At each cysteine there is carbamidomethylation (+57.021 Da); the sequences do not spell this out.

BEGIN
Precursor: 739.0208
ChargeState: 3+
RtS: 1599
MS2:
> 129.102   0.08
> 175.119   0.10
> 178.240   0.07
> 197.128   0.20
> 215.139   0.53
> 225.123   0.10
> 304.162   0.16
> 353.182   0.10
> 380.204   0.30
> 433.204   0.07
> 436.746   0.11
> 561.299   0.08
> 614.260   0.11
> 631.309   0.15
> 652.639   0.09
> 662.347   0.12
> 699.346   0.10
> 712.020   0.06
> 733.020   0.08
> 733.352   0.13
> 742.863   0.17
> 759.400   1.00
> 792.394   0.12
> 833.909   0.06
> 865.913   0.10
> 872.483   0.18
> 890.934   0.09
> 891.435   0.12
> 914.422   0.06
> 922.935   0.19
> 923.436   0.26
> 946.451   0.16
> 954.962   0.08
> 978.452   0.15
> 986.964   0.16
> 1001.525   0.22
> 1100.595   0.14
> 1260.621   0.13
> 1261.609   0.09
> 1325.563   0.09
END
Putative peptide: EIQNM[+15.9949]VSHCVELPTKEER
ID confidence: almost certain
Competing matches: -
Modified residues: oxidation on M5 | Elemental formula: C91H151N27O33S2 | Theoretical neutral mass: 2214.0409 Da | Precursor error: -0.1 ppm | Explained intensity: 86% | Residues whose order the peaks leave open: E1-I2
Peak assignments:
175.119: y1 +R
304.162: y2 +E
433.204: y3 +E
561.299: y4 +K
662.347: y5 +T
759.400: y6 +P
380.204: y6++
872.483: y7 +L
436.746: y7++
1001.525: y8 +E
1100.595: y9 +V
1260.621: y10 +C
699.346: y11++ +H
742.863: y12++ +S
792.394: y13++ +V
865.913: y14++ +M[+15.9949]
922.935: y15++ +N
986.964: y16++ +Q
833.909: y14-CH4SO++
890.934: y15-CH4SO++
914.422: y15-NH3++
954.962: y16-CH4SO++
978.452: y16-NH3++
225.123: b2-H2O
353.182: b3-H2O
614.260: b5-H2O
891.435: b8-CH4SO
1325.563: b11-H2O
215.139: a2
733.020: prec-H2O+++
733.352: prec-NH3+++
923.436: y15++ M+1

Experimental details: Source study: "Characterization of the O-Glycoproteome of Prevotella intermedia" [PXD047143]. The sample under study is from Prevotella intermedia ATCC 25611 = DSM 20706. Recorded for this sample: strain: ATCC 25611. The protease used was trypsin. Setup: Orbitrap Fusion Lumos, HCD.